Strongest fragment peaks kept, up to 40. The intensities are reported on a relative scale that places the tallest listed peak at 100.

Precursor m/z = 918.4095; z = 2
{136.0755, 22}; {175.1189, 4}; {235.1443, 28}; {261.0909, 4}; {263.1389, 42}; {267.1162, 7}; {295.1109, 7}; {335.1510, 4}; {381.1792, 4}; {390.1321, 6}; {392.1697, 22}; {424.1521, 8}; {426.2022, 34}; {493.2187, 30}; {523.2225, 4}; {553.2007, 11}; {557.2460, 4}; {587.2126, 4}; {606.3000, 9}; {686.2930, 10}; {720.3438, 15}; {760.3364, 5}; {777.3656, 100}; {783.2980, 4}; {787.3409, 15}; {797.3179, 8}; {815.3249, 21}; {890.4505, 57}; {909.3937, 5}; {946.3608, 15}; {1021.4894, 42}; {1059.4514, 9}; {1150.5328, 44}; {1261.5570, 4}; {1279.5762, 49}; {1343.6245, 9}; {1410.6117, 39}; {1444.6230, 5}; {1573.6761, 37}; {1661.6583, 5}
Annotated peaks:
y(1)+ 175.12
y(2)+ 335.15
y(3)+ 392.17
y(4)+ 493.22
y(5)+ 606.30
y(6)+ 720.34
y(7)+ 777.37
y(8)+ 890.45
y(9)+ 1021.49
y(10)+ 1150.53
y(11)+ 1279.58
y(12)+ 1410.61
y(13)+ 1573.68
y(13)++ 787.34
b(2)+ 263.14
b(3)+ 426.20
b(4)+ 557.25
b(6)+ 815.32
b(7)+ 946.36
b(8)+ 1059.45
y(7)-NH3+ 760.34
y(11)-H2O+ 1261.56
b(6)-H2O+ 797.32
a(2)+ 235.14
parent-H2O++ 909.39
int(ME) 261.09
int(YM-CO) 267.12
int(YM) 295.11
int(MEE) 390.13
int(YME) 424.15
int(VYME) 523.22
imm Y 136.08
Putative IDs: {"YVYMEEMLGNITGC[Carbamidomethyl]R": "99%"}
Modifications: carbamidomethylation on C14 | Calculated monoisotopic mass: 1834.8052 Da | Precursor mass error: -0.4 ppm | Share of listed intensity explained: 93% | Backbone bonds with an ion: 13 of 14 | Organism: Schizosaccharomyces pombe | Precursor neutral mass: 1834.804 Da | Residues whose order the peaks leave open: Y1-V2

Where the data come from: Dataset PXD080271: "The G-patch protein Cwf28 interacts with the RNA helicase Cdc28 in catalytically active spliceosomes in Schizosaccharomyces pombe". Material from Schizosaccharomyces pombe was analysed. The study asks which proteins associate with the essential fission yeast G-patch protein Cwf28, to place it within the spliceosome. Native Cwf28-containing complexes were isolated by tandem affinity purification from a TAP-tagged strain and identified by LC-MS/MS. Two biological replicates were each measured in technical duplicate, with no control pulldown. The sample: strain: h- cwf28-TAP::KanMX4; genotype: Cwf28 C-terminally TAP-tagged; material: tandem affinity purification eluate from cells; treatment: bait: Cwf28-TAP; medium: YE + 5S, 32 °C; extract: tandem affinity purification, tryptic digest. Enzyme used for proteolysis: trypsin. MS2 spectra: HCD, acquired on LTQ Orbitrap Elite.